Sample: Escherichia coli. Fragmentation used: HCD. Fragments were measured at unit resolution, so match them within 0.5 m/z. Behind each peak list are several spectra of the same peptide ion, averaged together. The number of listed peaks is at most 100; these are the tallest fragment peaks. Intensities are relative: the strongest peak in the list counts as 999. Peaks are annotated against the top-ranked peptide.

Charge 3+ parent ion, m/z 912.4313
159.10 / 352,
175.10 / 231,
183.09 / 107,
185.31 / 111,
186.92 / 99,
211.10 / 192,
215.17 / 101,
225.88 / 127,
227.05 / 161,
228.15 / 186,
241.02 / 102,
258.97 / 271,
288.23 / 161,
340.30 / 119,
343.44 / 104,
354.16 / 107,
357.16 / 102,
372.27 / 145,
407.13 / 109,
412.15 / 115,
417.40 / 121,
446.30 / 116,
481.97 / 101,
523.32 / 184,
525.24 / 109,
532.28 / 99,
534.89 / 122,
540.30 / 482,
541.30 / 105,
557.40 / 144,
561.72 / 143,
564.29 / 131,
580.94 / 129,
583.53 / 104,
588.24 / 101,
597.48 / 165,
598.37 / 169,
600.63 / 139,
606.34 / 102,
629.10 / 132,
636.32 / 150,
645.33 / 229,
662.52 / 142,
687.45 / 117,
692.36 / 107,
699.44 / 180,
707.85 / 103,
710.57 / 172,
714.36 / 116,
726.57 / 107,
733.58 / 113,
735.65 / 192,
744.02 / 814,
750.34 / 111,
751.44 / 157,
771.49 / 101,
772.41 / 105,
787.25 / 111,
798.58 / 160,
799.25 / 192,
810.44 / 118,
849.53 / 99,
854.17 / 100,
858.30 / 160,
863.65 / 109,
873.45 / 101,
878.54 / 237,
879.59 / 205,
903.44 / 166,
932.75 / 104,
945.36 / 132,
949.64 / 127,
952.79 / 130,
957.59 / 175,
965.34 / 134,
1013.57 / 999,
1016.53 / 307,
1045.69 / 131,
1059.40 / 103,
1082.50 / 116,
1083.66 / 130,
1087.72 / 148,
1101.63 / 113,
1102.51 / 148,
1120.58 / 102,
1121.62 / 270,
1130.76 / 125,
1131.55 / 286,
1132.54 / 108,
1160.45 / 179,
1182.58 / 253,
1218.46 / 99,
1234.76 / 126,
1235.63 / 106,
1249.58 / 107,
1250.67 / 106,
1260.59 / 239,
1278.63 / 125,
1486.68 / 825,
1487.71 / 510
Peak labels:
ion	m/z
y17(2+)	1013.57
y12	1486.68
y12(2+)	744.02
y12 13C	1487.71
immonium W	159.10
y8	1016.53
y9	1131.55
b10	1121.62
y20(2+)	1182.58
y10	1260.59
b8	878.54
y1	175.10
y5	645.33
y2	288.23
b19(2+)	1102.51
b3	372.27
b5-H2O	564.29
y3	417.40
y9 13C	1132.54
b3-H2O	354.16
b6-H2O	692.36
b11	1249.58
y4	532.28
Leading candidate: EEIPLQPAGWQPEEDENQLDELR [0.99]
PTMs: none; Molecular formula: C118H179N31O44; Calculated monoisotopic mass: 2734.2722 Da; Explained intensity: 39%; Bonds covered: 13 of 22; Residues whose order the peaks leave open: E1-I3, P4-Q6, P7-A8, G9-W10, P12-E13, E16-Q18